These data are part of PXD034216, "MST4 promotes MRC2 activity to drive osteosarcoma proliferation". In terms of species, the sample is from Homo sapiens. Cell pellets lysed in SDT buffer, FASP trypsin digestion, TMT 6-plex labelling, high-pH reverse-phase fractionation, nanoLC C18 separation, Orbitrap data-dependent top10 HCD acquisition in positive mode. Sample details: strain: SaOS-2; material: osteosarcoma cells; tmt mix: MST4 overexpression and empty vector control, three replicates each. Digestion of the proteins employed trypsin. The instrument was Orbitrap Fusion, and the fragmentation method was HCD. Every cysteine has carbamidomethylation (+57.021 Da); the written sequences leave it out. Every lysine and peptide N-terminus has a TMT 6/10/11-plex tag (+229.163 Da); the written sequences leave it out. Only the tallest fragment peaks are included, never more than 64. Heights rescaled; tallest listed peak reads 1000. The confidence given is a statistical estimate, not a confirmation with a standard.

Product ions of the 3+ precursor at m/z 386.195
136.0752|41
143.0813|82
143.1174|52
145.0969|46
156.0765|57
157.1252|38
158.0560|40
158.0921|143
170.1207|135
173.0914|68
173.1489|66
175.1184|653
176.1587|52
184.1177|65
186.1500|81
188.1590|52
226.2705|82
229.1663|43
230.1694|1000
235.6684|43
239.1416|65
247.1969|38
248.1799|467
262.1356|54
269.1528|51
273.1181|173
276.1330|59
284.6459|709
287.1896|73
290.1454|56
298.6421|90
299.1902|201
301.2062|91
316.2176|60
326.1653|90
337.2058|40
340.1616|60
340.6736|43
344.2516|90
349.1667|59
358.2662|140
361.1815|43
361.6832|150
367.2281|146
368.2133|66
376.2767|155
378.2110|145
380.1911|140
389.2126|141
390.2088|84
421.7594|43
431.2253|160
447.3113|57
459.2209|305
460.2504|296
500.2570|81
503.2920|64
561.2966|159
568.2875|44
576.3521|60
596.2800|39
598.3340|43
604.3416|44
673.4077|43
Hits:
1. S[Dehydrated]CHTAVDR 0.90
Mods: dehydration on S1
Molecular formula: C44[13C]4H78N15[15N]O15S
Calculated monoisotopic mass: 1155.5658 Da
Cleavages seen: 7 of 7
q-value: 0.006
Neutral mass: 1155.563 Da
Order not fixed by the main ion series: none
Ion assignments: 158.09 is y1-NH3 | 175.12 is y1 | 230.17 is cleaved tag | 273.12 is y2-NH3 | 290.15 is y2 | 298.64 is b3^2 | 299.19 is b1 | 340.16 is b4-H2O^2 | 340.67 is y6-H2O^2 | 349.17 is b4^2 | 380.19 is parent-H2O^3 | 389.21 is y3 | 431.23 is a2 | 459.22 is b2 | 460.25 is y4 | 561.30 is y5 | 568.29 is a3 | 596.28 is b3